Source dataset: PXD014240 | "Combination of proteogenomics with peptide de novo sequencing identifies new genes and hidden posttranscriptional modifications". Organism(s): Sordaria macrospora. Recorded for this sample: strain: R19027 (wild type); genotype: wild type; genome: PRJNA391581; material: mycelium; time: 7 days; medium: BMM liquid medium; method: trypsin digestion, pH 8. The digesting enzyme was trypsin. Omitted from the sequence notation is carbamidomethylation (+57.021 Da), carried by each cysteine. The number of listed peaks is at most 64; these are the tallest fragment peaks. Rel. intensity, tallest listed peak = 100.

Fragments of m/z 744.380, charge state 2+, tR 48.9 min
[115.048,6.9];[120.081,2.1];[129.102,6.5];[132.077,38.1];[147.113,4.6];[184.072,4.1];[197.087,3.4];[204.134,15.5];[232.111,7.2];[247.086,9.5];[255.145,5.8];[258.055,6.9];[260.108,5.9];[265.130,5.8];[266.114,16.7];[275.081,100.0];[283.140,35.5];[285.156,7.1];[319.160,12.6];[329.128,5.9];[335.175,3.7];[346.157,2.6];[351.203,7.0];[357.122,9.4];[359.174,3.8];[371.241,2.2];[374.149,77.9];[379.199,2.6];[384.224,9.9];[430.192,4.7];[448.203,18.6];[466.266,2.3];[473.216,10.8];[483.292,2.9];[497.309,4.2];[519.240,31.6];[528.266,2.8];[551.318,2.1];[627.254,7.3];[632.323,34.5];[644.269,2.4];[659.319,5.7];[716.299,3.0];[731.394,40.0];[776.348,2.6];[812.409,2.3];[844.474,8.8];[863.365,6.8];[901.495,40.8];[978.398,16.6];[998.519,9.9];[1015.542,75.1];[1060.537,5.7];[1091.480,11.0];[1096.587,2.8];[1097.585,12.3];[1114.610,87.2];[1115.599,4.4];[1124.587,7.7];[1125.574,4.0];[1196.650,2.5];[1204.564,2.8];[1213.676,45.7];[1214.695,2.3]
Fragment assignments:
m/z 129.102: y1-H2O
m/z 147.113: y1
m/z 204.134: y2
m/z 232.111: internal-CV-CO
m/z 247.086: a2
m/z 258.055: b2-NH3
m/z 260.108: internal-CV
m/z 275.081: b2
m/z 285.156: internal-NGI
m/z 319.160: y3
m/z 346.157: a3
m/z 357.122: b3-NH3
m/z 359.174: internal-CVV
m/z 374.149: b3
m/z 384.224: internal-VNGI
m/z 430.192: y4-H2O
m/z 448.203: y4
m/z 473.216: b4
m/z 519.240: y5
m/z 627.254: b6-NH3
m/z 632.323: y6
m/z 731.394: y7
m/z 844.474: y8
m/z 901.495: y9
m/z 998.519: y10-NH3
m/z 1015.542: y10
m/z 1097.585: y11-NH3
m/z 1114.610: y11
m/z 1196.650: y12-NH3
m/z 1213.676: y12
Likeliest peptide: NCVVNGIVLAEDGK
Confidence: 99%
PTMs: only the fixed ones | Calculated mass: 1486.7450 Da | Explained intensity: 75% | Backbone bonds with an ion: 12 of 13 | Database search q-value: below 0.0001 | Organism: Sordaria macrospora | Precursor neutral mass: 1486.745 Da | Order not shown by the fragments: N1-C2